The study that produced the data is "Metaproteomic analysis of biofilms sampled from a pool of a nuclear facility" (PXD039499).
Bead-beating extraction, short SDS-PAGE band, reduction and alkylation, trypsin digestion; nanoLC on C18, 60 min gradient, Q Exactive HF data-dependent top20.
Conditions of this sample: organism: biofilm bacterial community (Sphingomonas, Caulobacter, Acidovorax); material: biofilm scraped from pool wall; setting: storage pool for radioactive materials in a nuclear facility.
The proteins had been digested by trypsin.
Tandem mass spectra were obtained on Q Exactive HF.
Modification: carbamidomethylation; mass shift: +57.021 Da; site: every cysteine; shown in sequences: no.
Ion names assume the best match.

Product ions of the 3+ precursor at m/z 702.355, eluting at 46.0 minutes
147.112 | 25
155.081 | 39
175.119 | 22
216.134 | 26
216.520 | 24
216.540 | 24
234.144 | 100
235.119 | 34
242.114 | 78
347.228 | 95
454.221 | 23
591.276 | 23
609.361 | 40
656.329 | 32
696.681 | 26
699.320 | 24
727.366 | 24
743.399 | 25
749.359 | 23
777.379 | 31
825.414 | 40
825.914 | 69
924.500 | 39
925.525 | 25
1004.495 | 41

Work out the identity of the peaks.
147.112 [y1 +K]; 234.144 [y2 +S]; 347.228 [y3 +L]; 609.361 [y5 +YV]; 924.500 [y8 +SEV]; 825.414 [y14 2+]; 1004.495 [y18 2+]; 155.081 [b2 +PG]; 242.114 [b3 +S]; 591.276 [b11 2+]; 699.320 [b13 2+ +SE]; 216.134 [y2-H2O]; 696.681 [precursor-NH3 3+]; 235.119 [internal PH]; 825.914 [y14 2+ 13C]

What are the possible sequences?
PGSITPHTDFQSEVYVLSK
Certainty: near certain

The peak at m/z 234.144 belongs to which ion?
For m/z 234.144, the assignment is y2: the last 2 residues (SK), charge 1+.

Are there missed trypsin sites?
No missed cleavages.

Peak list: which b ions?
b2, b3, b11 and b13.

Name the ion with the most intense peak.
m/z 234.144 is assigned as y2, that is, the last 2 residues (SK), charge 1+.